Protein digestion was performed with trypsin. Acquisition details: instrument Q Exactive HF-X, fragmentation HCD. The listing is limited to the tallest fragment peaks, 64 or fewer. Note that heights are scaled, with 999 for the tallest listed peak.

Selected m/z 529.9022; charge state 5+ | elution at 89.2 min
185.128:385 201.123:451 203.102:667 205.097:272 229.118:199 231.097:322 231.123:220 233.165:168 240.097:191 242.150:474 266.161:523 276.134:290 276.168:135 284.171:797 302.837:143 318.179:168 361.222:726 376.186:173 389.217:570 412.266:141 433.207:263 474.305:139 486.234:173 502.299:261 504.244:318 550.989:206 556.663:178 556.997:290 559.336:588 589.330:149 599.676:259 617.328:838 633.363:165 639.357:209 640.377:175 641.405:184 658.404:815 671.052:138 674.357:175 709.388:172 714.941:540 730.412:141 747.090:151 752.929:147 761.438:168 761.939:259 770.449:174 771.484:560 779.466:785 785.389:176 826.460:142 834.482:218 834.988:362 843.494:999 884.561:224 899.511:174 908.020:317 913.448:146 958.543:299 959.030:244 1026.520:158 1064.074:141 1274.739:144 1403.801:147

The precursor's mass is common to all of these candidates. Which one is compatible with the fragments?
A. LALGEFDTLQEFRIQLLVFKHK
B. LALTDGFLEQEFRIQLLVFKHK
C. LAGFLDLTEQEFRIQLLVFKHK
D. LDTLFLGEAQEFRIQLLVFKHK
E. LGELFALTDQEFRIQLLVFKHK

C, peptide LAGFLDLTEQEFRIQLLVFKHK. b and y ions matched to peaks: 11 for A, 12 for B, 19 for C, 11 for D and 10 for E.

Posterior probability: 99%
Peak annotations:
284.17: y2
412.27: y3
559.34: y4
658.40: y5
771.48: y6
884.56: y7
641.41: y10^2
714.94: y11^2
779.47: y12^2
843.49: y13^2
908.02: y14^2
958.54: y15^2
639.36: y15^3
185.13: b2
242.15: b3
389.22: b4
502.30: b5
617.33: b6
730.41: b7
266.16: y2-H2O
770.45: y12-H2O^2
834.48: y13-H2O^2
834.99: y13-NH3^2
899.51: y14-NH3^2
1064.07: y17-NH3^2
361.22: a4
474.31: a5
589.33: a6
201.12: internal-LD-CO
203.10: internal-TE-CO
205.10: internal-GF
229.12: internal-LD
231.10: internal-TE
276.13: internal-AGF
276.17: internal-FK
318.18: internal-GFL
376.19: internal-FLD
433.21: internal-GFLD